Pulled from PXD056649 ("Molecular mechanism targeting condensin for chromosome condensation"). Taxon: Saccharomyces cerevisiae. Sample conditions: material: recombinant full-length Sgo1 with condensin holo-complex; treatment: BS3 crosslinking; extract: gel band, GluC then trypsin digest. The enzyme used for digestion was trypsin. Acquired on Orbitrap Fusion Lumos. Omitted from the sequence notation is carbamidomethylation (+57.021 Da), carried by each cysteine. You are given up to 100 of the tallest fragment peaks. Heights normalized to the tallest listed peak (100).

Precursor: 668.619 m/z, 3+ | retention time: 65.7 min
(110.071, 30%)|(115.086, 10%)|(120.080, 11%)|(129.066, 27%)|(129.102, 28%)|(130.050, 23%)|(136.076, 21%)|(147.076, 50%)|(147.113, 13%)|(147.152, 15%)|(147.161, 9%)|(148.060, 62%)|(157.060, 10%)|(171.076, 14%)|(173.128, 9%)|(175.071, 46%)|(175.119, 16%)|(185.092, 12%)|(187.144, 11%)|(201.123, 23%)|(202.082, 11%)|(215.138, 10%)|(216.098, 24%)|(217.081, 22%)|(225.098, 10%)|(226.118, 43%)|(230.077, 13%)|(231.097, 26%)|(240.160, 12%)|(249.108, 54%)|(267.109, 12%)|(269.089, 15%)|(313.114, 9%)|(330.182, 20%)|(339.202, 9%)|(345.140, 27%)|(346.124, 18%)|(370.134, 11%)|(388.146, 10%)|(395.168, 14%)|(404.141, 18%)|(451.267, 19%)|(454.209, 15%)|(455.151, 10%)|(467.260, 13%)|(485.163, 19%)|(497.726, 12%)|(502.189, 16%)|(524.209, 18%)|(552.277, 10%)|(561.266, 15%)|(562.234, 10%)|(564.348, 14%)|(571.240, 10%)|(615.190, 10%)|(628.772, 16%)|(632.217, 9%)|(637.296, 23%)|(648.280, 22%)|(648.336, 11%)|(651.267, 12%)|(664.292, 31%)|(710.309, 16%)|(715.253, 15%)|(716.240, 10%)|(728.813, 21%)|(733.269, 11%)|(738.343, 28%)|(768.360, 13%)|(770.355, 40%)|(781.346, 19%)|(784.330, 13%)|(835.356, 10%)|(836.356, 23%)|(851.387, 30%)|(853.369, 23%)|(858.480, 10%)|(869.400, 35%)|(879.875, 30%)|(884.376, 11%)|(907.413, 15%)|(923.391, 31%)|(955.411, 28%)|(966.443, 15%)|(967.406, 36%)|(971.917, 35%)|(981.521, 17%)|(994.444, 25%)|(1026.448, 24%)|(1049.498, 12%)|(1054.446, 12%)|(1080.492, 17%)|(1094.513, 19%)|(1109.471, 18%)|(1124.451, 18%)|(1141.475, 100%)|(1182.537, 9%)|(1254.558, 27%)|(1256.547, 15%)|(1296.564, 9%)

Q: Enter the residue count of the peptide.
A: 19 residues long.

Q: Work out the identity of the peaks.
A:
  148.060 y1 +E
  249.108 y2 +T
  175.071 b2 +SS
  404.141 b4 +ND
  884.376 b8
  955.411 b9 +A
  1026.448 b10 +A
  1141.475 b11 +D
  571.240 b11++
  1254.558 b12 +I
  130.050 y1-H2O
  231.097 y2-H2O
  345.140 y3-H2O
  346.124 y3-NH3
  632.217 y6-NH3
  733.269 y7-NH3
  157.060 b2-H2O
  1124.451 b11-NH3
  562.234 b11-H2O++
  147.076 a2
  388.146 internal TDGN
  395.168 internal HAAD
  110.071 H immonium

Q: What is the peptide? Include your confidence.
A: SSNDTIEHAADITDGNNTE
How sure: 0.99

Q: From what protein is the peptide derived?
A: Condensin complex subunit 3 (YCG1, Q06680), residues 937 to 955.

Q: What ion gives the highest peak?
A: m/z 1141.475 is b11: the first 11 residues (SSNDTIEHAAD), charge 1+.

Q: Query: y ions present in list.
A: y1 and y2.